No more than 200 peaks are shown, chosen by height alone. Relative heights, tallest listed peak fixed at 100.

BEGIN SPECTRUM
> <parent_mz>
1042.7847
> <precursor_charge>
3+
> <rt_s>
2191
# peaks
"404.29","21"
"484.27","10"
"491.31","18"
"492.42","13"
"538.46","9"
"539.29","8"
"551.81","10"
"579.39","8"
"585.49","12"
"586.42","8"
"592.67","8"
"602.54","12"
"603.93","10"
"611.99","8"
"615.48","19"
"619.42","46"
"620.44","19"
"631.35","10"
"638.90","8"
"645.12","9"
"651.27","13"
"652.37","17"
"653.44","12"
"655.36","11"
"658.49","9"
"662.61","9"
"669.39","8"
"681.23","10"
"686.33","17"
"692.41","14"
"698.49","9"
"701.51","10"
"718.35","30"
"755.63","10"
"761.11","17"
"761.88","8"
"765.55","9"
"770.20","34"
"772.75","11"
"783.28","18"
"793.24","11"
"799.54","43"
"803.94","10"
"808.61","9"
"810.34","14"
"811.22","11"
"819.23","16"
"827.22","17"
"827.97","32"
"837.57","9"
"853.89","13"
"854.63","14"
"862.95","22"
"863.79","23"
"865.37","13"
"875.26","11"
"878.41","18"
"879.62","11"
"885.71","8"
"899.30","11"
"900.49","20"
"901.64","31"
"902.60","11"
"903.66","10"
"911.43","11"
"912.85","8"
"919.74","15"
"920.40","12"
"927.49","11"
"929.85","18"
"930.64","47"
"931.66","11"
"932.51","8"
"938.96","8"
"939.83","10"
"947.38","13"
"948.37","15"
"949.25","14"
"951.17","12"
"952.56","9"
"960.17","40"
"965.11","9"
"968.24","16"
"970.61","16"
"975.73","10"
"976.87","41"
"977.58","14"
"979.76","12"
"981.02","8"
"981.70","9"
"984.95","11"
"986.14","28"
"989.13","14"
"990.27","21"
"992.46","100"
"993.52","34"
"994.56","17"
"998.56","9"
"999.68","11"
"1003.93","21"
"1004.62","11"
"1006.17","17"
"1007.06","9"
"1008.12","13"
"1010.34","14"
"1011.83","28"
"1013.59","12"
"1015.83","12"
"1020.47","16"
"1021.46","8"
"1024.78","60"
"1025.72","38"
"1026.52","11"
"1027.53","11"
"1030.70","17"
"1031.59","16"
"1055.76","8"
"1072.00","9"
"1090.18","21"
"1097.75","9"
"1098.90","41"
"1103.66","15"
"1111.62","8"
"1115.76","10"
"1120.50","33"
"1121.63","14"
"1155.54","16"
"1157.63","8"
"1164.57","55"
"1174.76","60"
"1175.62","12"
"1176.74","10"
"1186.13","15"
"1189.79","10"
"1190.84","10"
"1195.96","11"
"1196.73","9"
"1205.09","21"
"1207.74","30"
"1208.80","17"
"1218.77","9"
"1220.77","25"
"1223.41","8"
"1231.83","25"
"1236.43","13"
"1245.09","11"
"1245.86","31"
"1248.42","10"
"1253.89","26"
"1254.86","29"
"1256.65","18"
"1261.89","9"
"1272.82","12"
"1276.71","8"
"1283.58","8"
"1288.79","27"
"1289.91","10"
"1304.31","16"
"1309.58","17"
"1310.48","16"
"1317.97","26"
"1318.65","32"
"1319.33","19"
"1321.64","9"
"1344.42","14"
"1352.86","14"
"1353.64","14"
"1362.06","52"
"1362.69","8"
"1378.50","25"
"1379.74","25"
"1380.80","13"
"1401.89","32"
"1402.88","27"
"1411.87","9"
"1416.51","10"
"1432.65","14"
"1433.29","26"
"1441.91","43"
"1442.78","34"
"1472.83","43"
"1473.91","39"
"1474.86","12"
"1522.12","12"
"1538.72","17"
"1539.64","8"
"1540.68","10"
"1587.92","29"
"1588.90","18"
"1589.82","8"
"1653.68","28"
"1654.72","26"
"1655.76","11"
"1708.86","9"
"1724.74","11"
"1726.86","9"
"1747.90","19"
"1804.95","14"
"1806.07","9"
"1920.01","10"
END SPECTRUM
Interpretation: SERLEALMDEGGLADC[Carbamidomethyl]GN[Deamidated]SQNC[Carbamidomethyl]VQSC[Carbamidomethyl]PK, moderate, 70%; SERLEALMDEGGLADC[Carbamidomethyl]GNSQ[Deamidated]NC[Carbamidomethyl]VQSC[Carbamidomethyl]PK, very low, 5%
Too few site-determining ions to place the modification firmly.
Fragment annotation, taking the likeliest candidate: y3 404.29; y4 491.31; y5 619.42; y6 718.35; y7 878.41; y8 992.46; y9 1120.50; y10 1207.74; y12 1379.74; y14^2 827.97; y18^2 976.87; y20^2 1098.90; y21^2 1164.57; y23^2 1256.65; b5 615.48; b6 686.33; b7 799.54; b8 930.64; b10 1174.76; b11 1231.83; b12 1288.79; b12^2 645.12; b13 1401.89; b14 1472.83; b15 1587.92; b16 1747.90; b17 1804.95; b18 1920.01; b22^2 1205.09; b23^2 1254.86; b24^2 1318.65; b25^2 1362.06; b26^2 1441.91; b6-NH3 669.39; b23-H2O^2 1245.86; y5+i 620.44; b8+i 931.66; y8+i 993.52; y9+i 1121.63; b10+i 1175.62; y10+i 1208.80; b12+i 1289.91; y12+i 1380.80; b13+i 1402.88; b14+i 1473.91; b15+i 1588.90; b17+i 1806.07

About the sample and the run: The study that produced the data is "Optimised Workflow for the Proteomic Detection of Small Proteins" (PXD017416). Sample species: Bacillus subtilis subsp. subtilis str. 168. Conditions of this sample: strain: 168 trp+; material: cells (intracellular proteins); extract: Lys-C digest; method: LTQ Orbitrap Elite, CID. Fragmentation technique: CID. Low-resolution MS/MS; allow 0.5 m/z on fragment masses.